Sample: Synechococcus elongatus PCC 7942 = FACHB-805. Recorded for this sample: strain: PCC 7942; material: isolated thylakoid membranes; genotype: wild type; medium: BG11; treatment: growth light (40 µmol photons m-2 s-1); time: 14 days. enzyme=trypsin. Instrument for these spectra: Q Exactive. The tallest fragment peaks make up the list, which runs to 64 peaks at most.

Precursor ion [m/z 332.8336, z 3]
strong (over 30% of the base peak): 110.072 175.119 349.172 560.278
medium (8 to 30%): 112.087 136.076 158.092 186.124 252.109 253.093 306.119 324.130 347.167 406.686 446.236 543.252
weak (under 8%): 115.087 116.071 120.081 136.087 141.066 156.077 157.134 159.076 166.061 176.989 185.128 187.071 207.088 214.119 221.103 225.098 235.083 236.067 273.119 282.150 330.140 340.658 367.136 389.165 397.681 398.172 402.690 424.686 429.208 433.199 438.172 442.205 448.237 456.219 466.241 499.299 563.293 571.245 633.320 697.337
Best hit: LADHNVGDR
Estimated probability: 99%
Modified residues: none
Theoretical neutral mass: 995.4785 Da
Share of listed intensity explained: 79%
Bonds covered: 7 of 8
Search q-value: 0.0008
From protein: Cytochrome b6-f complex iron-sulfur subunit (petC, Q31NV7)
Termini: one end was not made by the enzyme
Matched peaks: 110.072 imm(H), 560.278 y5, 175.119 y1, 349.172 y6^2, 347.167 y3, 253.093 internal-DH, 446.236 y4, 324.130 internal-ADH, 158.092 y1-17, 252.109 internal-HN, 543.252 y5-17, 112.087 imm(R-17), 406.686 y7^2, 186.124 internal-NV-28, 157.134 a2, 438.172 internal-ADHN, 442.205 y8^2, 225.098 internal-DH-28, 433.199 y8-18^2, 697.337 y6, 330.140 y3-17, 367.136 internal-DHN, 273.119 y2-17, 340.658 y6-17^2, 429.208 y4-17, 159.076 internal-AD-28, 398.172 y7-17^2, 214.119 internal-NV, 185.128 b2, 397.681 y7-18^2, 402.690 b8-18^2, 187.071 internal-AD